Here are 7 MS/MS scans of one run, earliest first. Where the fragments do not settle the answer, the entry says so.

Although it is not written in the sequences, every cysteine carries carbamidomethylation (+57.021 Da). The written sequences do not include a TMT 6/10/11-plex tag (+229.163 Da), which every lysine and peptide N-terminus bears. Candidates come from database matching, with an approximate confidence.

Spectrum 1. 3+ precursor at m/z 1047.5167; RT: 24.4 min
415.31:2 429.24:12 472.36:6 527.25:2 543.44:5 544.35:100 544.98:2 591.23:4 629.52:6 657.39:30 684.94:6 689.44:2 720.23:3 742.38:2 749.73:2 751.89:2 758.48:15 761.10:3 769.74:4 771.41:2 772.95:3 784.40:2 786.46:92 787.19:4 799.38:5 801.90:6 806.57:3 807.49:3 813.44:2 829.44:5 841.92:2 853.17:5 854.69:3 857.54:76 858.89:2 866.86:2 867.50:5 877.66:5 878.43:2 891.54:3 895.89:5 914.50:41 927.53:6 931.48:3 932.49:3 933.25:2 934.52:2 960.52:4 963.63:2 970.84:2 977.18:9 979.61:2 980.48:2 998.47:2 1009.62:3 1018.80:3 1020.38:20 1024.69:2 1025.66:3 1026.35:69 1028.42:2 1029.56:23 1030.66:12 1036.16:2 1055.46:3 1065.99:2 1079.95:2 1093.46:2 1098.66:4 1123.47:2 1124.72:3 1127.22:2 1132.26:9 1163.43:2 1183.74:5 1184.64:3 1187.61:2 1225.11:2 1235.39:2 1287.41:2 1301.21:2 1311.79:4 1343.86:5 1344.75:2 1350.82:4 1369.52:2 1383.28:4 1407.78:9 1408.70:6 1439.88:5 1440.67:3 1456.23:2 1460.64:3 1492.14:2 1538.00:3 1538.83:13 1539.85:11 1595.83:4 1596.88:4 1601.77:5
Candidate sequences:
1. GQQQQQQQQGAVGHGYYM[Oxidation]AGGTSQK as its M+1 isotope: 60%
2. GQQQQQQQQ[Deamidated]GAVGHGYYM[Oxidation]AGGTSQK: 30%
3. GQQQQQQQ[Deamidated]QGAVGHGYYM[Oxidation]AGGTSQK: 5%
The 1 Da shift has two readings: isotope or deamidation.
Interpreted peaks for the first candidate: 415.31: b2 | 543.44: b3 | 772.95: y12(2+) | 799.38: b5 | 806.57: y6 | 914.50: y16(2+) | 927.53: b6 | 977.18: b16(2+) | 1024.69: y8 | 1055.46: b7 | 1132.26: b18(2+) | 1183.74: b8 | 1184.64: b8 13C | 1235.39: y21(2+) | 1311.79: b9 | 1407.78: y11 | 1408.70: y11 13C | 1439.88: b11 | 1538.83: b12 | 1539.85: b12 13C | 1595.83: b13 | 1601.77: y13

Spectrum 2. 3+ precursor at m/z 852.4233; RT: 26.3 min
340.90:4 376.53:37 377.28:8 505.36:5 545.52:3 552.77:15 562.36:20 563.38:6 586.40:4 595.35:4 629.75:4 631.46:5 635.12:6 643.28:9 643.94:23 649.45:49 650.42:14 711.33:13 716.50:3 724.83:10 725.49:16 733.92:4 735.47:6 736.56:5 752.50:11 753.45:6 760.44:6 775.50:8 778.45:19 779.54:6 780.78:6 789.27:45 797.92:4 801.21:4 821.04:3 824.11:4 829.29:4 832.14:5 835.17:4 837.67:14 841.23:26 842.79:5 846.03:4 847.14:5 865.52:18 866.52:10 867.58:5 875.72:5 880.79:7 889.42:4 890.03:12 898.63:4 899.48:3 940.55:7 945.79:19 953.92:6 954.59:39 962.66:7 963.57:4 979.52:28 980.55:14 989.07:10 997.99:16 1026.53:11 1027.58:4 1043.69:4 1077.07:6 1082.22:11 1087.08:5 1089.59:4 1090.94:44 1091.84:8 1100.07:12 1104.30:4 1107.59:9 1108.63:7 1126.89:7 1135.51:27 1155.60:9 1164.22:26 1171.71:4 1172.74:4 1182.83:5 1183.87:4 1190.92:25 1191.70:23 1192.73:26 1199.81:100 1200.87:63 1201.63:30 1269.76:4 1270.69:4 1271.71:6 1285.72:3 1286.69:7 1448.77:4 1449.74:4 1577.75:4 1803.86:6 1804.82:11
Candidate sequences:
1. GPPRN[Deamidated]YQQNYQNSESGEK: 95%
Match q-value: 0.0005 | Order not shown by the fragments: P2-N5
Interpreted peaks: 376.53: b5(2+) or y1 | 505.36: y2 | 562.36: y3 | 563.38: y3 13C | 586.40: b8(2+) | 631.46: y4-H2O | 643.28: b9(2+) | 649.45: y4 | 650.42: y4 13C | 724.83: b10(2+) or y16(3+) | 735.47: b5-NH3 | 752.50: b5 | 753.45: b5 13C | 760.44: y5-H2O | 778.45: y5 | 779.54: y5 13C | 789.27: b11(2+) | 821.04: y12(2+) | 846.03: b12(2+) | 865.52: y6 | 866.52: y6 13C | 889.42: b13(2+) | 953.92: b14(2+) | 979.52: y7 | 980.55: y7 13C | 1043.69: b7 | 1089.59: y8-H2O | 1090.94: b17(2+) | 1107.59: y8 | 1108.63: y8 13C | 1135.51: y17(2+) | 1171.71: b8 | 1285.72: b9 | 1448.77: b10 | 1449.74: b10 13C | 1803.86: y13

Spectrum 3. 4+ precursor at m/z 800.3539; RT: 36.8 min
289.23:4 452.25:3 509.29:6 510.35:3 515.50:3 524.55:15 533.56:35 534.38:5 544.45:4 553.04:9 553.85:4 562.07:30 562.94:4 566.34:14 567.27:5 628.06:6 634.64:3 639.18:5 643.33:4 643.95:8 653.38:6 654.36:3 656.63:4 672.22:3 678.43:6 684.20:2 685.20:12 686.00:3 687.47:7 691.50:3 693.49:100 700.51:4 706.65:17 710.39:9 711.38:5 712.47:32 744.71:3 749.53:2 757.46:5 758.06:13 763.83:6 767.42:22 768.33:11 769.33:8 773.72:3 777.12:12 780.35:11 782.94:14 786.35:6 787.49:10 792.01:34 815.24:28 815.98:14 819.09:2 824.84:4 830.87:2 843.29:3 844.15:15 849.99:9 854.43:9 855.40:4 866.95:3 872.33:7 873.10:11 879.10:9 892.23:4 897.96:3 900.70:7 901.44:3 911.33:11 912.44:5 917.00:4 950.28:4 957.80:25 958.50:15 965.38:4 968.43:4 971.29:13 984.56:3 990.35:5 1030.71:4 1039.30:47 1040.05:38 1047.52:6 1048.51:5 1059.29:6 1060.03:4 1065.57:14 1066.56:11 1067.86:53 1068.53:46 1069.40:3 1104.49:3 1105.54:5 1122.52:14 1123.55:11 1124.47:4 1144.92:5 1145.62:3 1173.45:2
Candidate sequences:
1. SGN[Deamidated]FGGSRNM[Oxidation]GGPYGGGNYGPGGSGGSGGYGGR: 55%
2. SGNFGGSRN[Deamidated]M[Oxidation]GGPYGGGNYGPGGSGGSGGYGGR: 30%
Too few site-determining ions to place the modification firmly.
Interpreted peaks for the first candidate: 452.25: y4 | 509.29: y5 | 510.35: y5 13C | 533.56: y13(2+) | 562.07: y14(2+) | 566.34: y6 | 567.27: y6 13C | 653.38: y7 | 654.36: y7 13C | 685.20: b12(2+) | 693.49: b5 | 700.51: y16(2+) | 710.39: y8 | 711.38: y8 13C | 757.46: y18(2+) | 767.42: y9 | 768.33: y9 13C | 777.12: y19-H2O(2+) | 815.24: b14(2+) | 854.43: y10 | 855.40: y10 13C | 911.33: y11 | 912.44: y11 13C | 957.80: b18(2+) | 968.43: y12 | 1039.30: b19(2+) | 1047.52: y13-H2O | 1065.57: y13 | 1066.56: y13 13C | 1067.86: b20(2+) | 1105.54: y14-NH3 | 1122.52: y14 | 1123.55: y14 13C

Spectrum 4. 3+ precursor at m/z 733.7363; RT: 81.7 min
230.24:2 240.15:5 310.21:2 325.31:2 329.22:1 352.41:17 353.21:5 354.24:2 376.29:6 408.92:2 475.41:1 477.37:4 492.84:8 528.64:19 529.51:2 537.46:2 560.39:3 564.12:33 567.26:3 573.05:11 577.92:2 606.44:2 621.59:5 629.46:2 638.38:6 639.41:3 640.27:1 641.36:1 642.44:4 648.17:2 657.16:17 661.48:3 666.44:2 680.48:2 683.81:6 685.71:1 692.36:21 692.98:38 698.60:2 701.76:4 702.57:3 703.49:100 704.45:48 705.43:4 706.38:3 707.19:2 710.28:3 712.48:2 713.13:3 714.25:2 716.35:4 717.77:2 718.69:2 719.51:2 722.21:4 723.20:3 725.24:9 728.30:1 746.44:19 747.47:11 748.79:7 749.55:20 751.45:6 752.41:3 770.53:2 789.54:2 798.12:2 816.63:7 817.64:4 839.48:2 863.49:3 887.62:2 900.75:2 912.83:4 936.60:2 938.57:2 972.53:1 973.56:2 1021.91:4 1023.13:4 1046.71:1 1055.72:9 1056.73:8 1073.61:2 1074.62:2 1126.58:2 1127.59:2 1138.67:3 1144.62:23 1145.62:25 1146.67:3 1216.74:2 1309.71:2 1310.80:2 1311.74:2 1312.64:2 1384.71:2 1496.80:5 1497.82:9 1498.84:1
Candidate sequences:
1. NTN[Deamidated]SVPETAPAAIPETK: 50%
2. N[Deamidated]TNSVPETAPAAIPETK: 50%
Too few site-determining ions to place the modification firmly.
Interpreted peaks for the first candidate: 352.41: y4(2+) | 376.29: y1 | 477.37: y2 | 528.64: y8(2+) | 560.39: b3 | 564.12: y9(2+) | 573.05: b9(2+) | 606.44: y3 | 621.59: b10(2+) | 657.16: b11(2+) | 692.36: b12(2+) | 703.49: y4 | 704.45: y4 13C | 746.44: b5 | 747.47: b5 13C | 816.63: y5 | 817.64: y5 13C | 1055.72: y8 | 1073.61: b8 | 1074.62: b8 13C | 1127.59: b9-NH3 | 1144.62: b9 | 1312.64: b11 | 1496.80: b13

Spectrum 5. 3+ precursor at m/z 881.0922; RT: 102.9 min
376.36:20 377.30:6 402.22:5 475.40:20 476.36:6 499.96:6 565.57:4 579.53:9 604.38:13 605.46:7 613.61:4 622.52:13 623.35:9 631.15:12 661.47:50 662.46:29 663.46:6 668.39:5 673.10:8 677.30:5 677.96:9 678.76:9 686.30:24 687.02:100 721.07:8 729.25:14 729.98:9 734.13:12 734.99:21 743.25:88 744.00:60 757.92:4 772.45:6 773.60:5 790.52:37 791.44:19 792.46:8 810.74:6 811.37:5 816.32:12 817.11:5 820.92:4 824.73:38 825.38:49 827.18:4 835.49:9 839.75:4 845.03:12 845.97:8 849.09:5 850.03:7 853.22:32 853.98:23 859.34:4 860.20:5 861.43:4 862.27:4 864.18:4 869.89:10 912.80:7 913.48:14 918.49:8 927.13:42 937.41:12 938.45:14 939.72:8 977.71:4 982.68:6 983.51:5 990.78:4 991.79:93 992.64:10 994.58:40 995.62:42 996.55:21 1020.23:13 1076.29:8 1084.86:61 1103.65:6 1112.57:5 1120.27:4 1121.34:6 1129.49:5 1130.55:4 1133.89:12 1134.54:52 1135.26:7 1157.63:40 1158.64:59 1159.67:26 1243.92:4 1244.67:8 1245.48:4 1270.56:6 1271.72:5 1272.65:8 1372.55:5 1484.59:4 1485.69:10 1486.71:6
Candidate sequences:
1. GN[Deamidated]HETDNMNQIYGFEGEVK: 90%
2. GNHETDN[Deamidated]MNQIYGFEGEVK: 5%
Too few site-determining ions to place the modification firmly.
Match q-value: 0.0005 | Order not shown by the fragments: G1-N2, H3-E4, T5-M8
Interpreted peaks for the first candidate: 376.36: y1 | 377.30: y1 13C | 402.22: b2 | 475.40: y2 | 476.36: y2 13C | 579.53: y8(2+) | 604.38: y3 | 622.52: b9(2+) | 661.47: y4 | 668.39: b4 | 686.30: b10(2+) | 743.25: b11(2+) | 772.45: y5-H2O | 790.52: y5 | 791.44: y5 13C | 824.73: b12(2+) | 853.22: b13(2+) | 937.41: y14(2+) or y6 | 994.58: y7 | 1129.49: b8 | 1133.89: b18(2+) | 1157.63: y8

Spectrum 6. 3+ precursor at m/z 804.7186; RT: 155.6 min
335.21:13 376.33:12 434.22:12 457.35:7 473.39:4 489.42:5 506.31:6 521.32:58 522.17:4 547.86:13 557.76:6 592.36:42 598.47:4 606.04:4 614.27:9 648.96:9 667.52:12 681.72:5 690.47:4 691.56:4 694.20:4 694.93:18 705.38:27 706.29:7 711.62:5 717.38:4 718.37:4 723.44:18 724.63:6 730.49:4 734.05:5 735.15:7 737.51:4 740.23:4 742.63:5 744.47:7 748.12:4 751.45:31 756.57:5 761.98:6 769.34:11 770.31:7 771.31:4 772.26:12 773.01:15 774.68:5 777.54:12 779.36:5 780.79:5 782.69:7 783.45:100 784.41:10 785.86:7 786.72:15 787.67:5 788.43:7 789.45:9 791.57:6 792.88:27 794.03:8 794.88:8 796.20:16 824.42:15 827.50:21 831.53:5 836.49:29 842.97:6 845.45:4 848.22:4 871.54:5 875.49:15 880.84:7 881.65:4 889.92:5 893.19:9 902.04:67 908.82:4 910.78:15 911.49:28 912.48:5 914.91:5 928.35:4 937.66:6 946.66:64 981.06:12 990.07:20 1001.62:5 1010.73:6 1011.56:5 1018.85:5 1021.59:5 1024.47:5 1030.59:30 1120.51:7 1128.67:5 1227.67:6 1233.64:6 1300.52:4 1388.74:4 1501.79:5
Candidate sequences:
1. NLPIEN[Deamidated]TTDCLSTMASVCR: 40%
Interpreted peaks: 335.21: y2 | 434.22: y3 | 457.35: b2 | 521.32: y4 | 522.17: y4 13C | 592.36: y5 | 667.52: b4 | 694.93: b10(2+) | 705.38: y6-H2O | 706.29: y6-H2O 13C | 723.44: y6 | 724.63: y6 13C | 751.45: y13(2+) or b11(2+) | 824.42: y7 | 836.49: b13-H2O(2+) | 845.45: b13(2+) | 902.04: b14-H2O(2+) | 911.49: y8 | 912.48: y8 13C | 946.66: b15(2+) | 981.06: b16-H2O(2+) | 990.07: b16(2+) | 1024.47: y9 | 1030.59: b17-H2O(2+) | 1388.74: b10

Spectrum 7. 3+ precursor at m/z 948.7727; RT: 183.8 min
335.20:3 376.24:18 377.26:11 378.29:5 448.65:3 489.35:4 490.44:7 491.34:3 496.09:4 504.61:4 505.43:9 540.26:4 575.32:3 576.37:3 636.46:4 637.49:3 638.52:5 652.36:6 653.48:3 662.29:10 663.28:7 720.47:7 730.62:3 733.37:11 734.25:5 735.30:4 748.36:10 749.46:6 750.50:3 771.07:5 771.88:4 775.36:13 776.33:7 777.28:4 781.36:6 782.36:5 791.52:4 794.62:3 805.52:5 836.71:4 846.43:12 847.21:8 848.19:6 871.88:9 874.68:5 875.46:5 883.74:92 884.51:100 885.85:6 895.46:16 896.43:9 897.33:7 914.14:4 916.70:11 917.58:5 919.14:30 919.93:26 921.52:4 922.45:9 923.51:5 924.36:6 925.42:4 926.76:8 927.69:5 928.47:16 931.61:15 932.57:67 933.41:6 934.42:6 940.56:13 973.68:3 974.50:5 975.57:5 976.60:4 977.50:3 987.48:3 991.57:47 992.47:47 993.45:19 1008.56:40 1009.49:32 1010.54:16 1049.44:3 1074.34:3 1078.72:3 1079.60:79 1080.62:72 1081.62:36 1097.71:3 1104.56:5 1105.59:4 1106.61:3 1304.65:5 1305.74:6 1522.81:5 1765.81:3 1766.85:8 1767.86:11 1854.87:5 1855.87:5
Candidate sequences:
1. CGETAFIAPQCEM[Oxidation]IPIEW[Dioxidation]VCR: 85%
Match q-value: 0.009 | Order not shown by the fragments: C1-E3, T4-A5, P9-Q10, C11-M13, P15-I16, W18-V19, C20-R21
Interpreted peaks: 335.20: y2 | 576.37: b3 | 652.36: y4 | 653.48: y4 13C | 748.36: b5 | 749.46: b5 13C | 771.07: y11(2+) | 781.36: y5 | 883.74: y13(2+) | 895.46: b6 | 896.43: b6 13C | 919.14: y14(2+) | 974.50: y7-NH3 | 991.57: y7 | 1008.56: b7 | 1009.49: b7 13C | 1079.60: b8 | 1104.56: y8 | 1105.59: y8 13C | 1304.65: b10 | 1765.81: y13

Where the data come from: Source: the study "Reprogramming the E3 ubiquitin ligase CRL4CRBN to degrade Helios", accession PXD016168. The sample material stems from Homo sapiens. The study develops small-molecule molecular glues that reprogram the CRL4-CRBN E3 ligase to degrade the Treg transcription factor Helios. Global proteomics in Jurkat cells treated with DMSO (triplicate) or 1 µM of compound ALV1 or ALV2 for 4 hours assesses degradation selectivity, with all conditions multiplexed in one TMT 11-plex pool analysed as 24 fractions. Proteins were subjected to digestion with trypsin. For these measurements the instrument was Orbitrap Fusion Lumos and fragmentation was done by CID. MS2 resolution: low (0.5 m/z tolerance).